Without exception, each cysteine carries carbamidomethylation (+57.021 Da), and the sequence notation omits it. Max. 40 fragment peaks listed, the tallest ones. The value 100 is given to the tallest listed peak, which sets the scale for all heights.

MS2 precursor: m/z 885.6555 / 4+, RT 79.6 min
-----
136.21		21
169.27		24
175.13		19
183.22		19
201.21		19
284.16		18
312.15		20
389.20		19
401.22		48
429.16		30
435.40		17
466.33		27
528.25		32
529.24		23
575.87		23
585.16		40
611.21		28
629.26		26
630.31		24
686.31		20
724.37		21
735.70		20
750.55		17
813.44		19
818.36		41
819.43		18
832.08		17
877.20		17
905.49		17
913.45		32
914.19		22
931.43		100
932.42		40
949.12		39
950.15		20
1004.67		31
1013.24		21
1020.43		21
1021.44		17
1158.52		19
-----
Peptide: LDAATM[+15.9949]QAPVSDADIQAYYDQHVDQFTQPER - high, 99%
Formula: C152H227N41O55S | Monoisotopic mass: 3538.5947 Da | Precursor mass error: -0.5 ppm | Bonds covered: 14 of 30 | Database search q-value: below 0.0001 | Observed mass: 3538.593 Da | Residues the ladder does not order: L1-A8, P9-I15, D20-Q21, H22-V23, P29-E30
Fragment annotation:
175.13 → y1
401.22 → y3
529.24 → y4
630.31 → y5
389.20 → y6++
905.49 → y7
1020.43 → y8
629.26 → y10++
750.55 → y12++
832.08 → y13++
913.45 → y14++
949.12 → y15++
1013.24 → y16++
818.36 → b8
813.44 → b16-H2O++
201.21 → y3++ or a2
136.21 → immonium Y
819.43 → b8 13C
1021.44 → y8 13C

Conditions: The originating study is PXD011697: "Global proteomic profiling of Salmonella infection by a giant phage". The sample originates from Salmonella phage SPN3US. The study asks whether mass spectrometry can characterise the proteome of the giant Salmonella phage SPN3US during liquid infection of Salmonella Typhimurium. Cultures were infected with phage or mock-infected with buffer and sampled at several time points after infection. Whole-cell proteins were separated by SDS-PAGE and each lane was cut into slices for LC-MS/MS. Recorded for this sample: material: cells; medium: M9CA medium with glucose. Cleavage enzyme: trypsin. The data come from Orbitrap Fusion Lumos. Low-resolution MS/MS; allow 0.5 m/z on fragment masses.